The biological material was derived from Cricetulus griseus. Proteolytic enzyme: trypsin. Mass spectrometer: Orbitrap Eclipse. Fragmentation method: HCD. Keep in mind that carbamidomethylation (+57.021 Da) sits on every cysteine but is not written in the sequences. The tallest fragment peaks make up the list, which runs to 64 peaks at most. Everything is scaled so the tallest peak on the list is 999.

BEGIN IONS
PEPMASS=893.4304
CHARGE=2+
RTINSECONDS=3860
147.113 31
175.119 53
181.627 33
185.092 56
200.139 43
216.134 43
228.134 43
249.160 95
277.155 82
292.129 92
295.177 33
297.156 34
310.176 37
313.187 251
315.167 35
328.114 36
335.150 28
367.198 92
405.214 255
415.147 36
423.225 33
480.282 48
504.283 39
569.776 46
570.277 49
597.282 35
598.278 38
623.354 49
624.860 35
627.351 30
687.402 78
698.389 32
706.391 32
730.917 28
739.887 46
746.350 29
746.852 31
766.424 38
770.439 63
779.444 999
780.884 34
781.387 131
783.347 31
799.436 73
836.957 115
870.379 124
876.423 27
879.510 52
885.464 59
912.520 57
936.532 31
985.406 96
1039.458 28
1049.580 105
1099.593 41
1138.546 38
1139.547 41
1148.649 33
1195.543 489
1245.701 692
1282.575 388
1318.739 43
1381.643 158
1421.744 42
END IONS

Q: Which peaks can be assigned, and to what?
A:
175.119,y1 +R
335.150,y2 +C
597.282,y4 +YV
783.347,y6 +GE
870.379,y7 +S
985.406,y8 +D
1195.543,y10 +PI
598.278,y10^2
1282.575,y11 +S
1381.643,y12 +V
277.155,b2 +LY
405.214,b3 +Q
504.283,b4 +V
746.350,y13-H2O^2
249.160,a2
297.156,int. QVS-H2O
315.167,int. QVS
746.852,y13-H2O^2 iso1

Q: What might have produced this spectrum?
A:
- LYQVSPIDSGEYVCR (prob. 99%)

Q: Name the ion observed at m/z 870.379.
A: m/z 870.379: y7, the last 7 residues (SGEYVCR), charge 1+.

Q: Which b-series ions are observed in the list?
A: b2, b3 and b4.

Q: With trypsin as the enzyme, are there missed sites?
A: No missed sites.

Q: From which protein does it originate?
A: Basement membrane-specific heparan sulfate proteoglycan core protein (Hspg2, A0A8C2N3A8), residues 2394 to 2408 (not unique: other genes encoding it, 1).